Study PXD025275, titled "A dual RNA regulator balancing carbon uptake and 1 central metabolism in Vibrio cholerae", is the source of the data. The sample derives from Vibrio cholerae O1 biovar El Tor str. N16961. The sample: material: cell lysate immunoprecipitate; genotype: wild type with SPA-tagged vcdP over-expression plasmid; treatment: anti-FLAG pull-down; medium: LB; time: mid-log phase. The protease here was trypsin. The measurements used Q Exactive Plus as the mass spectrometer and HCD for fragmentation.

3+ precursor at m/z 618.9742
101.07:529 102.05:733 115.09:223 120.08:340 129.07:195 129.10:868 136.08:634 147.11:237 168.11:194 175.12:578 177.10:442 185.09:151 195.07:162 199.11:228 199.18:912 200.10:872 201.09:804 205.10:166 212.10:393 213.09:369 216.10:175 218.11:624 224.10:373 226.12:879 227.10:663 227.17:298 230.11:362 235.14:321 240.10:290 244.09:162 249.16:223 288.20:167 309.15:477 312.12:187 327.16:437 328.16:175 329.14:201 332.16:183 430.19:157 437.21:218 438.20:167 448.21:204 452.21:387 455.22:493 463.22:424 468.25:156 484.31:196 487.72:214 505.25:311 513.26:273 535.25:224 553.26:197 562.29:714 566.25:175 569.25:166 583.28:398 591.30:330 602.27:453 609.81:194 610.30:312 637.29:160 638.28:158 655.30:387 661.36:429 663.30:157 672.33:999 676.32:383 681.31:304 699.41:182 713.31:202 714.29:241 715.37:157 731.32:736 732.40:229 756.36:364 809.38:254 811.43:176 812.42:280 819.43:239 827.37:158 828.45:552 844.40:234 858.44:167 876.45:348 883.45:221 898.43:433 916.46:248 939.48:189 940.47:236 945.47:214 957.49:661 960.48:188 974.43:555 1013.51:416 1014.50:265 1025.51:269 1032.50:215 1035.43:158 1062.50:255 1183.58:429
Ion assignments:
  218.11 y2
  672.33 y6
  898.43 y8
  227.17 b2
  484.31 b4
  699.41 b6
  828.45 b7
  957.49 b8
  1183.58 b10
  200.10 y2-H2O
  201.09 y2-NH3
  328.16 y3-H2O
  329.14 y3-NH3
  430.19 y4-NH3
  655.30 y6-NH3
  811.43 b7-NH3
  939.48 b8-H2O
  940.47 b8-NH3
  583.28 b10-H2O^2
  199.18 a2
  309.15 internal-PQT-H2O
  327.16 internal-PQT
  452.21 internal-PEPQ
  455.22 internal-PQTQ
  553.26 internal-PEPQT
  101.07 Imm-Q
  102.05 Imm-E
Best hit: LLKETNEEPEPQTQQA
Match confidence: 90%
Modifications: none
Calculated monoisotopic mass: 1853.9007 Da
Precursor mass error: +0.0 ppm
Matched intensity: 36%
Bonds covered: 7 of 15
Measured neutral mass: 1853.901 Da